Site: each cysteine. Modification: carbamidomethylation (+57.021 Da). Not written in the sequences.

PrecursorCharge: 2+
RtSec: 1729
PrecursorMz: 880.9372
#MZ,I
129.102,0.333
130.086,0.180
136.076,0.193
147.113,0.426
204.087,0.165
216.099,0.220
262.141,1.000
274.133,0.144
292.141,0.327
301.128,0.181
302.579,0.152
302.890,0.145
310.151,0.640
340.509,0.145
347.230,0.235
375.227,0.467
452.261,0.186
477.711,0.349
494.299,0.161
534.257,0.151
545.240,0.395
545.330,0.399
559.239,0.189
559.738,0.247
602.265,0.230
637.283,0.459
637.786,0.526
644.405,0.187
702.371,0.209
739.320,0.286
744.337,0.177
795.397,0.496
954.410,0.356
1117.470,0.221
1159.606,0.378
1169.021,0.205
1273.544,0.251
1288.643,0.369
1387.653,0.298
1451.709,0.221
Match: ATHYEHSQYVGLLDK, probability 99%
Elemental formula: C79H117N21O25
Mass error: +3.9 ppm
Cleavages seen: 11 of 14
Precursor neutral mass: 1759.860 Da
Interpreted peaks: 262.141 -> y2 | 310.151 -> b3 | 637.786 -> b11++ 13C | 375.227 -> y3 | 637.283 -> b11++ | 147.113 -> y1 | 545.330 -> y5 | 1159.606 -> y10 | 1288.643 -> y11 | 954.410 -> b8 | 477.711 -> b8++ | 129.102 -> y1-H2O | 292.141 -> b3-H2O | 739.320 -> b6 | 1273.544 -> b11 | 559.738 -> b9++ 13C | 602.265 -> b5 | 1451.709 -> y12 | 1117.470 -> b9 | 216.099 -> SQ internal | 136.076 -> imm Y | 559.239 -> b9++ | 644.405 -> y6 | 301.128 -> HY internal | 130.086 -> y1-NH3

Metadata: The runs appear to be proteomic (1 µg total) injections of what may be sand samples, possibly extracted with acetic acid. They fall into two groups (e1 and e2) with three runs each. enzyme=trypsin. Spectra were acquired by HCD fragmentation.